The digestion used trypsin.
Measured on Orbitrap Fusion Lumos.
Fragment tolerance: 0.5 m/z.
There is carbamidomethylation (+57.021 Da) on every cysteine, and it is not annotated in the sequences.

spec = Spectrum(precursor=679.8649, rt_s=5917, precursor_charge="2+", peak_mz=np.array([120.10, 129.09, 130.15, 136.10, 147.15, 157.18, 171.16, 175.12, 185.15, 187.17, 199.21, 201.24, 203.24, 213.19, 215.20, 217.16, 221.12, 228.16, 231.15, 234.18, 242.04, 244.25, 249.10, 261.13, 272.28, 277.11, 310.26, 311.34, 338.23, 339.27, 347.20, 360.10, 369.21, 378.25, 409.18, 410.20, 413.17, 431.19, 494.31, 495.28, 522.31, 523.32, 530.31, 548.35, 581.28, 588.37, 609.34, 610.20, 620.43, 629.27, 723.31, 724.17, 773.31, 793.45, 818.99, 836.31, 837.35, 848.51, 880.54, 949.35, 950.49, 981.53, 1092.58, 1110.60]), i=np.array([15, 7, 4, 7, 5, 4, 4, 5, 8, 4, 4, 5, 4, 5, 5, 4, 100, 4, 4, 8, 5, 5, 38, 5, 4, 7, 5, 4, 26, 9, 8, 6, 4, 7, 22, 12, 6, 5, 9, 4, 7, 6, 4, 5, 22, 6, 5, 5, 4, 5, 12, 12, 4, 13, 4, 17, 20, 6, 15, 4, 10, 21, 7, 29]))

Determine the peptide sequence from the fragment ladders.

The neutral mass calculated from the precursor m/z 679.8649 and charge 2+ is 1357.715 Da.

y series from the C-terminal end, starting value H2O + H+ (19.018):
y1 147.15: +128.13 = K/Q
y2 234.18: +87.03 = S
y3 347.20: +113.02 = L/I
y4 494.31: +147.11 = F
y5 581.28: +86.97 = S
y7 793.45: +212.17 = a gap (could be D + P, or L/I + V, in either order)
y8 880.54: +87.09 = S
y9 981.53: +100.99 = T
y10 1110.60: +129.07 = E
Remainder from the last y ion to MH+: 248.12 = a gap (could be F + T, or M(+15.99) + T, in either order)

The b ions, taken from the N-terminus, build up from a proton (1.007):
b2 249.10: +248.09 = a gap (could be F + T, or M(+15.99) + T, in either order)
b3 378.25: +129.15 = E

So far the sequence reads {248.09}ETS{212.17}SFLS(K/Q), with masses in place of the unread parts. Read L as L or I.

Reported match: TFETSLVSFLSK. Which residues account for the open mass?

TF weighs 248.116, for the gap of 248.09.
LV weighs 212.152, for the gap of 212.17.
Total: 1357.713 Da calculated, 1357.715 Da from the precursor.

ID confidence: 0.99
Peak assignments: 147.15 is y1; 234.18 is y2; 347.20 is y3; 494.31 is y4; 581.28 is y5; 793.45 is y7; 880.54 is y8; 981.53 is y9; 1110.60 is y10; 249.10 is b2; 378.25 is b3; 129.09 is y1-H2O; 217.16 is y2-NH3; 1092.58 is y10-H2O; 231.15 is b2-H2O; 360.10 is b3-H2O; 548.35 is b5-H2O; 221.12 is a2; 120.10 is imm F